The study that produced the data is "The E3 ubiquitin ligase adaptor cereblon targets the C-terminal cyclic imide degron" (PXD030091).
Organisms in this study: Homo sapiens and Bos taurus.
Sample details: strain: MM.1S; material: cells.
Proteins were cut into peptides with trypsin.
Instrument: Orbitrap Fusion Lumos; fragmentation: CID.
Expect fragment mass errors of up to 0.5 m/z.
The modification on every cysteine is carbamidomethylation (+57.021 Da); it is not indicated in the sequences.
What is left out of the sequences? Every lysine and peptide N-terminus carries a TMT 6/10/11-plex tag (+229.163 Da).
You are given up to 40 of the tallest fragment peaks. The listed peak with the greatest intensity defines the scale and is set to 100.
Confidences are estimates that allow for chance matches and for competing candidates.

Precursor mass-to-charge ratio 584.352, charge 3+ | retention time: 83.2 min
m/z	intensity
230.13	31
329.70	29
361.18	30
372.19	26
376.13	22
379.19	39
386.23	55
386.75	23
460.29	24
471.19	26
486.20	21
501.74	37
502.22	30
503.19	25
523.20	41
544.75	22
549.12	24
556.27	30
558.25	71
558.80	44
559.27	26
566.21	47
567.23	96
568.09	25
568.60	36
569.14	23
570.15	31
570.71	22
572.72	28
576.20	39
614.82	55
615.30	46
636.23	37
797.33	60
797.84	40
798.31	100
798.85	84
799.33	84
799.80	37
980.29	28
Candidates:
* KAIACLLFGGSR (confidence 0.99)
Mods: only the fixed ones; Elemental formula: C73[13C]8H137N19[15N]2O19S; Calculated mass: 1750.0329 Da; Intensity explained: 24%; Neutral mass: 1750.034 Da
Fragment assignments:
230.13	31	?
329.70	29	b2²⁺
361.18	30	?
372.19	26	?
376.13	22	y4
379.19	39	?
386.23	55	b3²⁺
386.75	23	?
460.29	24	?
471.19	26	?
486.20	21	?
501.74	37	b5²⁺
502.22	30	?
503.19	25	?
523.20	41	y5
544.75	22	?
549.12	24	?
556.27	30	?
558.25	71	b6²⁺
558.80	44	?
559.27	26	?
566.21	47	?
567.23	96	?
568.09	25	?
568.60	36	?
569.14	23	?
570.15	31	?
570.71	22	?
572.72	28	?
576.20	39	?
614.82	55	b7²⁺
615.30	46	?
636.23	37	y6
797.33	60	?
797.84	40	?
798.31	100	?
798.85	84	?
799.33	84	?
799.80	37	?
980.29	28	y9